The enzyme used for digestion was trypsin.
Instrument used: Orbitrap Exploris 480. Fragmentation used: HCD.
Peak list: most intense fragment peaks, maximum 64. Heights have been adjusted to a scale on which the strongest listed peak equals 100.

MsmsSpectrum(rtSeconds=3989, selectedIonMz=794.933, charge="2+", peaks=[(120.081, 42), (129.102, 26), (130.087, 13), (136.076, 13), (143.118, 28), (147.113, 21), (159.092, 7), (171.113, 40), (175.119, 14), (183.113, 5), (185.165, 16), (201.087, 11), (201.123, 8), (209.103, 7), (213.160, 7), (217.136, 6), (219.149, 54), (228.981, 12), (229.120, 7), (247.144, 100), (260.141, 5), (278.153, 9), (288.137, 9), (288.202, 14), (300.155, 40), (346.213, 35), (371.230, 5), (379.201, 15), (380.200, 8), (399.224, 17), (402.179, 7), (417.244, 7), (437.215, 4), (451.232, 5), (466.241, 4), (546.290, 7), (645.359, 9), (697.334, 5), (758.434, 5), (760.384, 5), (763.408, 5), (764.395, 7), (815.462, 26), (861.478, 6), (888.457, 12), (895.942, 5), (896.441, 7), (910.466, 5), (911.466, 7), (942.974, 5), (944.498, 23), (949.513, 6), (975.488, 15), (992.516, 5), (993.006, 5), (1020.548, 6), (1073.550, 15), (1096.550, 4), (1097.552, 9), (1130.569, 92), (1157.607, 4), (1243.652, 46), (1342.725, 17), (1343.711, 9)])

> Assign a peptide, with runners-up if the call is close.
VFVIGEEGLVEEIR
Match confidence: secure, 99%
Competing matches: none in contention

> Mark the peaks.
120.081 imm. F
143.118 internal IG-28
171.113 internal IG
175.119 y1
185.165 internal VI-28
201.123 internal VE-28
213.160 internal VI
219.149 a2
229.120 internal VE
247.144 b2
288.202 y2
300.155 internal IGE
346.213 b3
399.224 y7-18^2+
417.244 y3
546.290 y4
645.359 b6
758.434 y6
815.462 y7
944.498 b9
1073.550 y9
1130.569 y10
1243.652 y11
1342.725 y12
Probably mixed in: TWNLVSPLPDAYGR [z=2] - b2 288.137, b3 402.179, y4 466.241, y8 888.457, y9 975.488